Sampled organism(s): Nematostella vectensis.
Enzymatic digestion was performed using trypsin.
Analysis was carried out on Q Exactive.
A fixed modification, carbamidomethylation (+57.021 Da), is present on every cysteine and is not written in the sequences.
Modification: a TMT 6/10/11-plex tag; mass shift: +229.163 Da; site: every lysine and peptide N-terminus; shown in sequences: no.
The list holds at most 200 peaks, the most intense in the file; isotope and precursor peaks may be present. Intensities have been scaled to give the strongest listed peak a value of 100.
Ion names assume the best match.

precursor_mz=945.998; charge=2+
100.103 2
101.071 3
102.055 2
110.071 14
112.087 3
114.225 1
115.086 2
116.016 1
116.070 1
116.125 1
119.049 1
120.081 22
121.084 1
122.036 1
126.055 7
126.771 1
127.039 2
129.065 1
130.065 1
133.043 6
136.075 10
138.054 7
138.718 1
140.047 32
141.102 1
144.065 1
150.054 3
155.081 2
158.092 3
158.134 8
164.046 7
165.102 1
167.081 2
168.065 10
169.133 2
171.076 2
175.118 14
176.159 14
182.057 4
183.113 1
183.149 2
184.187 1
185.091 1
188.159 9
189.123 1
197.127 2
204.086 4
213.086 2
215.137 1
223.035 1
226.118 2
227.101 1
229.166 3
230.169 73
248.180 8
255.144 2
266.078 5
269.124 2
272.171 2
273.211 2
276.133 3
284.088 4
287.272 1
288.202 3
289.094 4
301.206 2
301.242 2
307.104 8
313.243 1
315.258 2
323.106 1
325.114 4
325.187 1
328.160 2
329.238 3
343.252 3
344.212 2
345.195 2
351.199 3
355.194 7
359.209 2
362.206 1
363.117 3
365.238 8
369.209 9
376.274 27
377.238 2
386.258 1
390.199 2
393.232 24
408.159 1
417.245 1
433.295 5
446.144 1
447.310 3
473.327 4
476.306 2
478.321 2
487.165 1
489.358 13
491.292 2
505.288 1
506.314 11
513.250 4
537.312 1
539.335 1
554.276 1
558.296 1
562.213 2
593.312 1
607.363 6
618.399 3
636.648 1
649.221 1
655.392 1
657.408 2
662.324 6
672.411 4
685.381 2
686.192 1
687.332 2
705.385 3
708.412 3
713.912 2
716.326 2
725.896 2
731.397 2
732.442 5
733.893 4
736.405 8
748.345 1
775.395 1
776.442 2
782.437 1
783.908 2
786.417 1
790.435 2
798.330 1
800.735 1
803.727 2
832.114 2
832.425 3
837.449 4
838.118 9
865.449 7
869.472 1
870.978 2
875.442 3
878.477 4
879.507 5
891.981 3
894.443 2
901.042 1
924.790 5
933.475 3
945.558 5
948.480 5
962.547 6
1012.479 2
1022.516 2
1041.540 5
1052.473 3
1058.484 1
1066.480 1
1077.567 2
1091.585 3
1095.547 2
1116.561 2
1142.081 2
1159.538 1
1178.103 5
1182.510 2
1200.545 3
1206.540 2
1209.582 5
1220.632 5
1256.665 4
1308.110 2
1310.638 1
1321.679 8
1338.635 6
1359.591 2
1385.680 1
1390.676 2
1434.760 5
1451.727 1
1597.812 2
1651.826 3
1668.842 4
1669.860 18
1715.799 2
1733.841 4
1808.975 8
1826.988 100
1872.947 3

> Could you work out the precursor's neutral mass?
The neutral mass is 1889.981 Da, from (m/z − 1.00728) × 2.

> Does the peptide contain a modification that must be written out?
Yes, this peptide has oxidation on M6.

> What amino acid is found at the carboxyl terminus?
K (lysine).

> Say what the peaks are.
376.274 y1; 489.358 y2; 618.399 y3; 732.442 y4; 879.507 y5; 1385.680 y9; 393.232 b1; 506.314 b2; 607.363 b3; 736.405 b4; 865.449 b5; 1012.479 b6; 962.547 y6-CH4SO; 1091.585 y7-CH4SO; 1220.632 y8-CH4SO; 1321.679 y9-CH4SO; 1434.760 y10-CH4SO; 948.480 b6-CH4SO; 1095.547 b7-CH4SO; 1338.635 b9-CH4SO; 1451.727 b10-CH4SO; 365.238 a1; 478.321 a2; 708.412 a4; 837.449 a5; 102.055 imm(E); 120.081 imm(F); 136.075 imm(Y); 230.169 tag ion; 121.084 imm(F) M+1

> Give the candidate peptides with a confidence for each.
1. YLTEEM(ox)FNELK (secure)